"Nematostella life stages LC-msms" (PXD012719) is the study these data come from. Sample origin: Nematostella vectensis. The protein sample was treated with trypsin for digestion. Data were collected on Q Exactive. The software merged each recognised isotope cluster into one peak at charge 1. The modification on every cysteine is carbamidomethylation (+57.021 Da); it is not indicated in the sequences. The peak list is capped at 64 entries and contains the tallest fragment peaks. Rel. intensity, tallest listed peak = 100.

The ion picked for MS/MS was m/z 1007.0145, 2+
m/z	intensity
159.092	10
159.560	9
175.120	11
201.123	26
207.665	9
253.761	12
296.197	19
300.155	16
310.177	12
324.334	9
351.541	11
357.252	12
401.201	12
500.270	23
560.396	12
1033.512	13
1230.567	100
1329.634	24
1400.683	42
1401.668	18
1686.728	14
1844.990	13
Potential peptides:
1. VTLADIAVCCVLQM(+15.99)LYK | 90%
Modified residues: oxidation on M14
Molecular formula: C88H149N21O26S3
Precursor error: -0.0 ppm
Matched intensity: 64%
Measured neutral mass: 2012.014 Da
Peak labels: b2 at 201.123, b3-18 at 296.197, internal-LAD at 300.155, y2 at 310.177, internal-TLAD at 401.201, b5 at 500.270, y9 at 1230.567, y10 at 1329.634, y11 at 1400.683